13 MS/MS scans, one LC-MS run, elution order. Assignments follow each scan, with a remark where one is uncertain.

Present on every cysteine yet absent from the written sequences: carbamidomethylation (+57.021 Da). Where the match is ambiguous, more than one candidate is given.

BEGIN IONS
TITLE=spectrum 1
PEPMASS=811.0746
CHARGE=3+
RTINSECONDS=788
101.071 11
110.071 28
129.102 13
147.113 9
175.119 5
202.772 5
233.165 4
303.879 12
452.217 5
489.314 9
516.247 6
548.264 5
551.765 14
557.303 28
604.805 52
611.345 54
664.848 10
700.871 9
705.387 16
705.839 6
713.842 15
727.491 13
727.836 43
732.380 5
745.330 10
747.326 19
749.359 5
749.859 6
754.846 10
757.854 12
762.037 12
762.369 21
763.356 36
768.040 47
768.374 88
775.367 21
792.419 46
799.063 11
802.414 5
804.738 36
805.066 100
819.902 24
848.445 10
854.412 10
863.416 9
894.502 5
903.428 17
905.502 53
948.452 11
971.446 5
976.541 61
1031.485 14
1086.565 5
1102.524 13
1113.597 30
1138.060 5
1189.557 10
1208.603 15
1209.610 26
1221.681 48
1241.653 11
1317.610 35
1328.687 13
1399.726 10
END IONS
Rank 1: RASASSSQQQASQHALSSEVSRK selected as M+1, probability 99%
Molecular formula: C96H164N36O38; Bond coverage: 12 of 22; Protein: Myomesin-1 (MYOM1, P52179); Residues: 63-85; Taxon: Homo sapiens; Neutral mass: 2430.202 Da (M+1 peak)
Fragment ions:
101.07	immonium Q
110.07	immonium H
129.10	y1-H2O
147.11	y1
452.22	b9++
489.31	y4
516.25	b10++
551.77	b11++
557.30	y10++
664.85	y12++
705.39	y6
727.84	b14++
754.85	b15-NH3++
763.36	b15++
775.37	b8
792.42	y7
804.74	parent-H2O+++
805.07	parent-NH3+++
819.90	b16++
854.41	b17-H2O++
863.42	b17++
903.43	b9
905.50	y8
971.45	b19++
976.54	y9
1031.49	b10
1102.52	b11
1113.60	y10
1189.56	b12
1241.65	y11
1317.61	b13
1328.69	y12
1399.73	y13

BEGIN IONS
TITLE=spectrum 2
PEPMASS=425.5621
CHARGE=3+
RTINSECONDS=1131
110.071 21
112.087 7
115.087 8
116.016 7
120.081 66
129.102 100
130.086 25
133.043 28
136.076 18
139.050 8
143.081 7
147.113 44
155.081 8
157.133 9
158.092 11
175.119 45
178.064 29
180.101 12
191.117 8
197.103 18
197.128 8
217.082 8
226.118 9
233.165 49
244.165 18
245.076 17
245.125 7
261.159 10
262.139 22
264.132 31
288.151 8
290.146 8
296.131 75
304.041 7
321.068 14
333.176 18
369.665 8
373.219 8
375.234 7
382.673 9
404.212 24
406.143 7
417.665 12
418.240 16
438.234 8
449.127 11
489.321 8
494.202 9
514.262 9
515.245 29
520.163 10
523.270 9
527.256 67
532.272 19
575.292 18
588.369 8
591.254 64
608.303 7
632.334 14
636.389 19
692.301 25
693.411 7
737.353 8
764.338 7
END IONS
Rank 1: TKDELLHW(kyn)TK, probability 40%; or anything else, probability 60%
Neutral mass: 1273.664 Da
Fragment ions:
110.07	immonium H
129.10	y1-H2O
130.09	y1-NH3
147.11	y1
288.15	y4++
438.23	y3
514.26	b8++
523.27	y8++
575.29	y4

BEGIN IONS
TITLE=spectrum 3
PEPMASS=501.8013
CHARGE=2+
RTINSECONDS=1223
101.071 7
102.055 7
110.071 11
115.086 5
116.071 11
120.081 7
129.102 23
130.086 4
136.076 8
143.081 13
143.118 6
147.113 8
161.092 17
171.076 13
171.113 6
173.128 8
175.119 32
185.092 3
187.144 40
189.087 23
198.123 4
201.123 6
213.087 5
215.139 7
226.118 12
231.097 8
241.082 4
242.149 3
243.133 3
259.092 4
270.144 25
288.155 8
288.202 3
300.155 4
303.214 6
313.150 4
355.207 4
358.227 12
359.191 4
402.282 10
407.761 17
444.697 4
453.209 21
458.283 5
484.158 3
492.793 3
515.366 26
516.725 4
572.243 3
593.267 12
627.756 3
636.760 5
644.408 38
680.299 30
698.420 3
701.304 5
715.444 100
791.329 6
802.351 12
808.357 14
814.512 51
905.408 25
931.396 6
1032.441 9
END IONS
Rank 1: STVAQ(deam)LVKR, probability 99%
Molecular formula: C43H79N13O14; Bond coverage: 8 of 8; Protein: ATP synthase F(1) complex subunit alpha, mitochondrial (ATP5F1A, P25705); Residues: 254-262; Taxon: Homo sapiens; Neutral mass: 1001.588 Da
Fragment ions:
143.12	internal-VA-CO
161.09	a2
171.08	b2-H2O
171.11	internal-VA
173.13	internal-TV-CO
175.12	y1
189.09	b2
201.12	internal-TV
215.14	internal-Q(deam)L-CO
243.13	internal-Q(deam)L
270.14	b3-H2O
288.16	b3
300.16	internal-VAQ(deam)
303.21	y2
358.23	y6++
359.19	b4
402.28	y3
407.76	y7++
458.28	y8++
492.79	parent-H2O++
515.37	y4
644.41	y5
698.42	y6-NH3
715.44	y6
814.51	y7

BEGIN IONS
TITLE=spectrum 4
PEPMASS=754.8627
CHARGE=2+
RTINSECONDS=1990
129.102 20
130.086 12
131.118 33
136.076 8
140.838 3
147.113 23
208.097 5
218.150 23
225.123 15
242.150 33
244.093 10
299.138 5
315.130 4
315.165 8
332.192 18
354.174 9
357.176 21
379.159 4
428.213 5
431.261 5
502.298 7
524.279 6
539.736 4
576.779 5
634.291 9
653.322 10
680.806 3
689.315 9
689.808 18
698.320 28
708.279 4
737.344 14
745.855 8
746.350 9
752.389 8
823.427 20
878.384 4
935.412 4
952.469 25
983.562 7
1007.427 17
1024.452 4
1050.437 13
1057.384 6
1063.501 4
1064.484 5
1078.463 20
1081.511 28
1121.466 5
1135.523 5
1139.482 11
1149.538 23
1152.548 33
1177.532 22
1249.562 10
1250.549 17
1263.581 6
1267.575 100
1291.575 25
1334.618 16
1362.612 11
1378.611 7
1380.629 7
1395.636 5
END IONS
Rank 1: LQDAEEAVEAVNAK plus a sodium ion in place of a proton (+21.982 Da), site not determined, probability 90%
Protein: Myosin-6 (MYH6, P13533); Residues: 1399-1412; Taxon: Homo sapiens; Neutral mass: 1507.711 Da
Fragment ions:
129.10	y1-H2O
130.09	y1-NH3
147.11	y1
218.15	y2
225.12	b2-NH3
242.15	b2
244.09	internal-QD
315.13	internal-QDA
315.17	y3-NH3
332.19	y3
357.18	b3
428.21	b4
431.26	y4
502.30	y5
576.78	y11++
634.29	y12++
689.32	y13-H2O++
689.81	y13-NH3++
698.32	y13++
708.28	b6
745.86	parent-H2O++
746.35	parent-NH3++
878.38	b8
952.47	y9
1007.43	b9
1063.50	y10-H2O
1064.48	y10-NH3
1078.46	b10
1081.51	y10
1135.52	y11-NH3
1149.54	a11
1152.55	y11
1177.53	b11
1249.56	y12-H2O
1250.55	y12-NH3
1263.58	a12
1267.58	y12
1291.58	b12
1334.62	a13
1362.61	b13
1378.61	y13-NH3
1395.64	y13

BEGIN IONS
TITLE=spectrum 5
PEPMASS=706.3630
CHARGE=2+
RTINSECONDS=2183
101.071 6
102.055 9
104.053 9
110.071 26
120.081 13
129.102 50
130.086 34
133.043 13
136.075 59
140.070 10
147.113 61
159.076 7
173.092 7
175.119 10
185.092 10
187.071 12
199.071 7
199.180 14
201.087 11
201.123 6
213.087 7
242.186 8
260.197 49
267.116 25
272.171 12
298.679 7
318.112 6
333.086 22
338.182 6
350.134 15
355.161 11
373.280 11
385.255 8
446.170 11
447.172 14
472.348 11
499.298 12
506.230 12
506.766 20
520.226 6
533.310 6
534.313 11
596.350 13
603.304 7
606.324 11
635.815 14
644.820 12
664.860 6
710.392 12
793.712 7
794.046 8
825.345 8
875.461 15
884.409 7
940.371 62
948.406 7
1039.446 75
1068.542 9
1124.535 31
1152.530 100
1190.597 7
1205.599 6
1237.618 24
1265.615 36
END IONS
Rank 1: AEW(kyn)YRDDVLLK, probability 85%; or anything else, probability 15%
Molecular formula: C64H98N16O20; Bond coverage: 6 of 10; Protein: Myomesin-2 (MYOM2, P54296); Residues: 314-324; Taxon: Homo sapiens; Neutral mass: 1410.711 Da
Fragment ions:
102.06	immonium E
129.10	y1-H2O
130.09	y1-NH3
136.08	immonium Y
147.11	y1
173.09	a2
201.09	b2
242.19	y2-H2O
260.20	y2
373.28	y3
472.35	y4
520.23	b8++
606.32	y9++
825.35	b6
940.37	b7
1039.45	b8
1124.54	a9
1152.53	b9
1237.62	a10
1265.62	b10

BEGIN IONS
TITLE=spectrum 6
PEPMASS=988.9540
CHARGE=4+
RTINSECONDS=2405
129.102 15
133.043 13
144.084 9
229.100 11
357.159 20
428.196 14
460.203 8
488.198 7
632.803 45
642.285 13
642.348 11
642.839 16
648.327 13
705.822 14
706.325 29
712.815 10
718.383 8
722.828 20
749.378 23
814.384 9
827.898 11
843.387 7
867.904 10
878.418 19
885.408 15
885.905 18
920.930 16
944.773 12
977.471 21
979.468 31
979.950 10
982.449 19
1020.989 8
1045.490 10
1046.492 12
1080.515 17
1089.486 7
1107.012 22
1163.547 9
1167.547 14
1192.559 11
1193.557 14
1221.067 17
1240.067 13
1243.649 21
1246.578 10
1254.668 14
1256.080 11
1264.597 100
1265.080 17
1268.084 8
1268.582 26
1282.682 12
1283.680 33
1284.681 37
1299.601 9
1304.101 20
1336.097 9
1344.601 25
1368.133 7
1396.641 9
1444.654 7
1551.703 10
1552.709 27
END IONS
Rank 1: KSEDSKKPADDQDPIDALSGDLDSCPSTTETSQNTAK selected as M+1, probability 99%
Molecular formula: C159H259N45O70S; Bond coverage: 18 of 36; Protein: Calpastatin (CAST, P20810); Residues: 637-673; Taxon: Homo sapiens; Neutral mass: 3951.787 Da (M+1 peak)
Fragment ions:
129.10	y1-H2O
133.04	immonium C(cam)
460.20	b4
632.80	y12++
648.33	y6
712.82	y13++
722.83	b13++
749.38	y7
814.38	b23+++
827.90	b15++
843.39	b24+++
878.42	y8
885.41	b16++
885.91	b16++ 13C
920.93	b17++
977.47	b18++
979.47	y9
1020.99	b19++
1080.52	y10
1107.01	b21++
1163.55	b22++
1167.55	y11
1221.07	b23++
1246.58	y12-H2O
1256.08	b24-NH3++
1264.60	y12
1336.10	b25-NH3++
1344.60	b25++
1444.65	b13

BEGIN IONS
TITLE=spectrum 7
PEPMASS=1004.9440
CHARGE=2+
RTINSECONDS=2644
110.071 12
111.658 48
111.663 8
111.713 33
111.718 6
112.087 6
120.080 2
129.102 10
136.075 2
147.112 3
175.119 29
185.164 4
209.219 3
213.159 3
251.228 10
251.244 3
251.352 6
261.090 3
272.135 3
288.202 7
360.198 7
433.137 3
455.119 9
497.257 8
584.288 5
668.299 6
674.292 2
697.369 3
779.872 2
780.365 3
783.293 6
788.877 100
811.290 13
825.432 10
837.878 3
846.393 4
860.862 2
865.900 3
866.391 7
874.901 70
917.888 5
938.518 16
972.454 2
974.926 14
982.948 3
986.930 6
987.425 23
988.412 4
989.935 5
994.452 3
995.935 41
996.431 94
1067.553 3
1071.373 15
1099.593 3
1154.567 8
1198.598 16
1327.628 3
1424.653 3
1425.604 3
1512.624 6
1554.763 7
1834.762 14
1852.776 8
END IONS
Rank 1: MEGDLNEMEIQLSHANR plus a sodium ion in place of a proton (+21.982 Da), site not determined, probability 90%
Neutral mass: 2007.873 Da
Fragment ions:
110.07	immonium H
112.09	immonium R-NH3
175.12	y1
261.09	b2
272.14	y2-NH3
360.20	y3
455.12	b4
497.26	y4
584.29	y5
697.37	y6
783.29	a7
811.29	b7
825.43	y7
837.88	y14-NH3++
846.39	y14++
860.86	b15++
865.90	y15-H2O++
866.39	y15-NH3++
874.90	y15++
917.89	b16++
938.52	y8
995.94	parent-H2O++
996.43	parent-NH3++
1067.55	y9
1071.37	b9
1198.60	y10
1327.63	y11
1424.65	y12-NH3
1425.60	b12
1512.62	b13
1554.76	y13
1834.76	b16

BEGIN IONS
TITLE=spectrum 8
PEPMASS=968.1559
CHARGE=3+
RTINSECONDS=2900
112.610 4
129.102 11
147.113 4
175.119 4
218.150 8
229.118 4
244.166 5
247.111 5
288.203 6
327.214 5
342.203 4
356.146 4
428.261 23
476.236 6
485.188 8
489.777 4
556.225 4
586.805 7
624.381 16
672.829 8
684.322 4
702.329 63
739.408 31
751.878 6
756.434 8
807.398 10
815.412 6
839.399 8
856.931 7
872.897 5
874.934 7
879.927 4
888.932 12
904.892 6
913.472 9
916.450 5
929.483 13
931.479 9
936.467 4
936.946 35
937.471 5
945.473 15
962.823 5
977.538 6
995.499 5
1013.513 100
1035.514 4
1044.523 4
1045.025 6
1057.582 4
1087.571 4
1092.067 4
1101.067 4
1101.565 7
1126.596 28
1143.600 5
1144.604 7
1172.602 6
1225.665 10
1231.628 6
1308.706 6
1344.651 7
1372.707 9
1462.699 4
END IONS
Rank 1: RVATPVDW(kyn)KDGDSVM(ox)VLPTIPEEEAK, probability 90%
Molecular formula: C126H204N32O44S; Bond coverage: 17 of 25; Protein: Peroxiredoxin-6 (PRDX6, P30041); Residues: 174-199; Taxon: Homo sapiens; Neutral mass: 2901.446 Da
Fragment ions:
129.10	y1-H2O
147.11	y1
218.15	y2
247.11	internal-VM(ox)
327.21	b3
356.15	internal-PEE
428.26	b4
476.24	y4
485.19	internal-PEEE
556.23	internal-PEEEA
586.81	b10++
624.38	b6
672.83	b12++
684.32	y6-H2O
702.33	y6
739.41	b7
815.41	y7
839.40	b15++
879.93	b16-H2O++
888.93	b16++
929.48	b8
936.47	b17-H2O++
945.47	b17++
995.50	y9-H2O
1013.51	y9
1035.51	b19-H2O++
1044.52	b19++
1045.03	b19++ 13C
1057.58	b9
1092.07	b20-H2O++
1101.07	b20++
1101.57	b20++ 13C
1126.60	y10
1144.60	a10
1172.60	b10
1225.67	y11
1308.71	y12-CH4SO
1344.65	b12
1372.71	y12

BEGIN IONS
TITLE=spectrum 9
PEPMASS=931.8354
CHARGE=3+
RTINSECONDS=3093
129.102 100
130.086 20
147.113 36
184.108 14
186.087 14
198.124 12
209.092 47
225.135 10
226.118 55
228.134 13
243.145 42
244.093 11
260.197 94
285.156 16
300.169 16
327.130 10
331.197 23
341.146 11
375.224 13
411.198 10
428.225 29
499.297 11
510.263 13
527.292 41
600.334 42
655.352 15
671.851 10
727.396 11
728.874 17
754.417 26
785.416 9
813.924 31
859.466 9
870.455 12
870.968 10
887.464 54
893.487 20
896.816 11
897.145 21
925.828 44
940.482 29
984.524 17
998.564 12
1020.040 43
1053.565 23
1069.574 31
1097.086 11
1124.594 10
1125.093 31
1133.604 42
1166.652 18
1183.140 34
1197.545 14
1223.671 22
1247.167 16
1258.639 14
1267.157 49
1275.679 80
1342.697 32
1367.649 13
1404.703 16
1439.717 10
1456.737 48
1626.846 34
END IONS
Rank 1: NKGQVQVADLLGINGTGEERLPQDLK selected as M+1, probability 99%
Molecular formula: C119H202N36O41; Bond coverage: 19 of 25; Protein: Coiled-coil domain-containing protein 141 (CCDC141, Q6ZP82); Residues: 1157-1182; Taxon: Homo sapiens; Neutral mass: 2792.484 Da (M+1 peak)
Fragment ions:
129.10	y1-H2O
130.09	y1-NH3
147.11	y1
186.09	internal-GQ
225.14	b2-H2O
226.12	b2-NH3
228.13	internal-QV
243.15	b2
244.09	internal-QD
260.20	y2
285.16	internal-GQV
300.17	b3
341.15	internal-PQD
375.22	y3
411.20	b4-NH3
428.23	b4
499.30	a5
510.26	b5-NH3
527.29	b5
600.33	y5
655.35	b6
671.85	y12++
728.87	y13++
754.42	b7
785.42	y14++
813.92	y15++
893.49	y25+++
925.83	parent-NH3+++
940.48	b9
984.52	y18++
998.56	y8
1020.04	y19++
1053.57	b10
1069.57	y20++
1097.09	b21++
1124.59	y21-H2O++
1125.09	y21-NH3++
1133.60	y21++
1166.65	b11
1183.14	y22++
1223.67	b12
1247.17	y23++
1258.64	b24-NH3++
1267.16	b24++
1275.68	y24++
1342.70	y12
1439.72	y13-NH3
1456.74	y13
1626.85	y15

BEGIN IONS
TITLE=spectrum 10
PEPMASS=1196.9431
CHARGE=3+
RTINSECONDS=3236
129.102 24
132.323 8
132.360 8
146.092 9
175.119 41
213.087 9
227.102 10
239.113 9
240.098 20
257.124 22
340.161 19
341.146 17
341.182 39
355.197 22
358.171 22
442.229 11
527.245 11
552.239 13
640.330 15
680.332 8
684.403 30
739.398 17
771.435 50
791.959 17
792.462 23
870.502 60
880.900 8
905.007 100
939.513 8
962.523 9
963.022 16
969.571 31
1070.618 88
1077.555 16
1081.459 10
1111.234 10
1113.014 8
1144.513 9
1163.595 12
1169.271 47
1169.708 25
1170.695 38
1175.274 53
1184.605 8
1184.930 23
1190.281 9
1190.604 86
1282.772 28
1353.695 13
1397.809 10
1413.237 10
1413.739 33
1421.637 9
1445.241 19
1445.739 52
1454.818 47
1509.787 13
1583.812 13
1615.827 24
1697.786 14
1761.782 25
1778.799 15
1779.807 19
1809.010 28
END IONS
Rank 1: QQTPDKPSPNM(ox)FYIDPEKGDIVTVVSPALLDR selected as M+2, probability 75%; or QQTPDKPSPN(deam)M(ox)FYIDPEKGDIVTVVSPALLDR selected as M+1, probability 15%
Protein: Cadherin-13 (CDH13, P55290); Residues: 288-319; Taxon: Homo sapiens; Neutral mass: 3587.807 Da (M+2 peak)
Fragment ions for the leading candidate:
175.12	y1
213.09	internal-PD
227.10	internal-PE
239.11	b2-H2O
240.10	b2-NH3
257.12	b2
340.16	b3-H2O
341.15	b3-NH3
341.18	internal-PDK
355.20	internal-PEK
358.17	b3
442.23	internal-TPDK
527.25	internal-PEKGD
552.24	b5-H2O
640.33	internal-PEKGDI
680.33	b6-H2O
684.40	y6
771.44	y7
791.96	y15++
792.46	y15++ 13C
870.50	y8
880.90	b15-H2O++
905.01	y17++
962.52	y18++
963.02	y18++ 13C
969.57	y9
1070.62	y10
1144.51	b20-NH3++
1190.60	parent-NH3+++
1282.77	y12
1397.81	y13
1413.24	y26-CH4SO++
1413.74	y26-CH4SO++ 13C
1445.24	y26++
1445.74	y26++ 13C
1454.82	y14
1761.78	b15-NH3
1778.80	b15
1779.81	b15 13C
1809.01	y17

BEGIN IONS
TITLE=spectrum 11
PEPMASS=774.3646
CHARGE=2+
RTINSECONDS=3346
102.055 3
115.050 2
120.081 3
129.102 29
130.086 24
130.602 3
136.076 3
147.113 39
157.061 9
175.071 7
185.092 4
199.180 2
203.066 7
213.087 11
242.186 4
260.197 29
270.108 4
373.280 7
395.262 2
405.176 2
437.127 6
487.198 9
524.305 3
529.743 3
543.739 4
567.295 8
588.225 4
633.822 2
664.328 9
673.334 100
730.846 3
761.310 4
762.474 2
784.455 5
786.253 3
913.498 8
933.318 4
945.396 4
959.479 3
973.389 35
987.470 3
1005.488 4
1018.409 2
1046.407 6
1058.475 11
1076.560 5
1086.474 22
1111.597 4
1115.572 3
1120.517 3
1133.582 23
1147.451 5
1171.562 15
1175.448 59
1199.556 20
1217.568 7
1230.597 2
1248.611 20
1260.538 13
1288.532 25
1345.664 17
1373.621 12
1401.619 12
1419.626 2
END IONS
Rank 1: SDPDGYEFLEILK with a sodium ion in place of a proton (+21.982 Da) (unlocalised), probability 90%
Protein: Calsequestrin-2 (CASQ2, O14958); Residues: 277-289; Taxon: Homo sapiens; Neutral mass: 1546.715 Da
Fragment ions:
102.06	immonium E
120.08	immonium F
129.10	y1-H2O
130.09	y1-NH3
136.08	immonium Y
147.11	y1
175.07	a2
185.09	internal-DP-CO
203.07	b2
213.09	internal-DP
242.19	y2-H2O
260.20	y2
270.11	internal-PDG
373.28	y3
567.30	y9++
664.33	y11-H2O++
673.33	y11++
730.85	y12++
762.47	y6
786.25	b7
913.50	y7
933.32	b8
1018.41	a9
1046.41	b9
1076.56	y8
1115.57	y9-H2O
1133.58	y9
1147.45	a10
1175.45	b10
1230.60	y10-H2O
1248.61	y10
1260.54	a11
1288.53	b11
1345.66	y11
1373.62	a12
1401.62	b12

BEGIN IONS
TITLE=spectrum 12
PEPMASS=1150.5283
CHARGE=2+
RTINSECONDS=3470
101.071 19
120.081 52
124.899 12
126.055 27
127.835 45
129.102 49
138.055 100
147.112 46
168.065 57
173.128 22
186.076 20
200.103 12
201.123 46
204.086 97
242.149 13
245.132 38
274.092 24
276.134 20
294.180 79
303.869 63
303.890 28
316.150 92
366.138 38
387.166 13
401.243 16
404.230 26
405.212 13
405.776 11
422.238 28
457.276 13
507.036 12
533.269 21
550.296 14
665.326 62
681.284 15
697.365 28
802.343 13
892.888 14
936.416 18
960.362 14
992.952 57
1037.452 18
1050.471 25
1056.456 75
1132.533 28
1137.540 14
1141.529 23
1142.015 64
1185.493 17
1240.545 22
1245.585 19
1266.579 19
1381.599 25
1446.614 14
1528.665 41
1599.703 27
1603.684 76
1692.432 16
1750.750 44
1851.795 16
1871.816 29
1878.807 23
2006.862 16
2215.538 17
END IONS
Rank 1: SLDLSGQAFDEAFAEFQQFK with a sodium ion in place of a proton (+21.982 Da) (unlocalised), probability 90%
Protein: Myomesin-2 (MYOM2, P54296); Residues: 1315-1334; Taxon: Homo sapiens; Neutral mass: 2299.042 Da
Fragment ions:
101.07	immonium Q
120.08	immonium F
129.10	y1-H2O
147.11	y1
173.13	a2
200.10	internal-QA
201.12	b2
276.13	internal-FQ
294.18	y2
316.15	b3
404.23	y3-H2O
405.21	y3-NH3
422.24	y3
533.27	y4-NH3
550.30	y4
697.37	y5
892.89	y15++
936.42	y16++
992.95	y17++
1050.47	y18++
1137.54	y9
1141.53	parent-H2O++
1142.02	parent-NH3++
1266.58	y10
1381.60	y11
1528.67	y12
1599.70	y13
1603.68	b15
1750.75	b16
1871.82	y16
1878.81	b17
2006.86	b18

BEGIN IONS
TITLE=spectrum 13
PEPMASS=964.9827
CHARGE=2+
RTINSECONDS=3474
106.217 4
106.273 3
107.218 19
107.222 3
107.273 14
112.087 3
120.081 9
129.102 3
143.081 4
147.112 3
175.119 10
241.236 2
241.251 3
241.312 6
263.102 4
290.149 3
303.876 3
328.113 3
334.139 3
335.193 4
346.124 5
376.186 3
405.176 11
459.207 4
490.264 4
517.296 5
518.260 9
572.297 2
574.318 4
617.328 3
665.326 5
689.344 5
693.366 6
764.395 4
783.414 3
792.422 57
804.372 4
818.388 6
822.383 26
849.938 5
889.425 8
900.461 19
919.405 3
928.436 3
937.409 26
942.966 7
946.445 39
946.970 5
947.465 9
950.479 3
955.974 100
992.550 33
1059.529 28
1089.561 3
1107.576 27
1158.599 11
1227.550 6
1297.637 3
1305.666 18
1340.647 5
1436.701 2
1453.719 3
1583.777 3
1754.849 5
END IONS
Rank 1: ETDLLLDDSLVSIFGNR with a sodium ion in place of a proton (+21.982 Da); the site is not settled, probability 90%
Protein: Peroxiredoxin-5, mitochondrial (PRDX5, P30044); Residues: 160-176; Taxon: Homo sapiens; Neutral mass: 1927.951 Da
Fragment ions:
112.09	immonium R-NH3
120.08	immonium F
175.12	y1
328.11	b3-H2O
346.12	b3
459.21	b4
572.30	b5
693.37	y6
783.41	y14-H2O++
804.37	b7-H2O
822.38	b7
849.94	y15++
900.46	y16++
919.41	b8-H2O
937.41	b8
955.97	parent-H2O++
992.55	y9
1089.56	y10-H2O
1107.58	y10
1227.55	y11-NH3
1340.65	y12-NH3
1436.70	b13
1453.72	y13-NH3
1583.78	b14
1754.85	b16

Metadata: The sample is from Homo sapiens. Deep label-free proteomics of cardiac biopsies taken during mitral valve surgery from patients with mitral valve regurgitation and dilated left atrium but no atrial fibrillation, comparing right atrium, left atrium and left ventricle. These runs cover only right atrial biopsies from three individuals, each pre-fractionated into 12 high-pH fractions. Experimental condition: material: right atrium biopsy; clinical group: mitral valve regurgitation; fraction: 12. Protein digestion was performed with trypsin. The measurements used Q Exactive as the mass spectrometer and HCD for fragmentation.